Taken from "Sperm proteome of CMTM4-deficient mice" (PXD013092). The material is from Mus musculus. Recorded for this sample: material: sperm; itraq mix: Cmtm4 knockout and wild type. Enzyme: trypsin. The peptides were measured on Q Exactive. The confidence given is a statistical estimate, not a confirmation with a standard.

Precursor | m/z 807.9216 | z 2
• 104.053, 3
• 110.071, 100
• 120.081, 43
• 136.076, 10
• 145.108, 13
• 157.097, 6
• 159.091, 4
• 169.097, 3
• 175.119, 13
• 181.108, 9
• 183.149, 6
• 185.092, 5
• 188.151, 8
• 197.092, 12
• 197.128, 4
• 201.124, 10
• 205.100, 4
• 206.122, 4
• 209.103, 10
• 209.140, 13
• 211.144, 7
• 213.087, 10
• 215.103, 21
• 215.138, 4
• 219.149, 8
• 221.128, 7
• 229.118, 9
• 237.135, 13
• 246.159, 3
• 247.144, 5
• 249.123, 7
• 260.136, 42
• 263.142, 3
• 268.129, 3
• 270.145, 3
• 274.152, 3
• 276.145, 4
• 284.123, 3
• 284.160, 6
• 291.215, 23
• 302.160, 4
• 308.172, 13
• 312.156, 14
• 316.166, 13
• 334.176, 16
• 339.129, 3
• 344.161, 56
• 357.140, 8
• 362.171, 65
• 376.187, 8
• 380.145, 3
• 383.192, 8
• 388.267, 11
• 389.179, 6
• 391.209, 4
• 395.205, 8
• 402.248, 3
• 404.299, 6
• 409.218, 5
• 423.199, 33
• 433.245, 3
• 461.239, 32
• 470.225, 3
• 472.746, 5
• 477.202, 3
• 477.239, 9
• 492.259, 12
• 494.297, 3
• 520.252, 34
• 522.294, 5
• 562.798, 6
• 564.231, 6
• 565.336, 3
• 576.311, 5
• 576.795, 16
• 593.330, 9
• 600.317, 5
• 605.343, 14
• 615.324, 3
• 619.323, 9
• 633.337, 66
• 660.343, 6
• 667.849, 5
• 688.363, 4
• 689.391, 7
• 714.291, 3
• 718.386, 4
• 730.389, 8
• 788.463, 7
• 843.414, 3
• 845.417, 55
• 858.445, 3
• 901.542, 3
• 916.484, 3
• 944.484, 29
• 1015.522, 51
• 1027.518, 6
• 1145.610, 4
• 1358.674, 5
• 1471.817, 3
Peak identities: {"immonium M": 104.053, "immonium H": 110.071, "immonium Y": 136.076, "intact tag": 145.108, "internal AH-CO": 181.108, "internal PL-CO": 183.149, "internal PD-CO": 185.092, "internal VT": 201.124, "internal AH": 209.103, "internal HV-CO": 209.140, "internal PL": 211.144, "internal PD": 213.087, "internal DV": 215.103, "internal HV": 237.135, "b1": 260.136, "y2": 263.142, "internal VAH": 308.172, "internal PDV": 312.156, "internal PDVA": 383.192, "a2": 395.205, "internal AHVT": 409.218, "b2": 423.199, "a3": 492.259, "b3": 520.252, "internal PLPDV": 522.294, "b9²⁺": 576.795, "internal PLPDVA": 593.330, "y5": 600.317, "a4": 605.343, "b4-H2O": 615.324, "internal PDVAHV": 619.323, "b4": 633.337, "b11-H2O²⁺": 667.849, "b5": 730.389, "b6": 845.417, "a7": 916.484, "b7": 944.484, "b8": 1015.522}
Suggested sequence: (itraq4)-DYPLPDVAHVTML
Confidence: 99%
Lower-ranked matches: none close
Mods: an iTRAQ 4-plex tag on the N-terminus
Molecular formula: C71[13C]3H115N16[15N]O21S
Calculated mass: 1613.8245 Da
Explained intensity: 56%
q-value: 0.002
Taxon: Mus musculus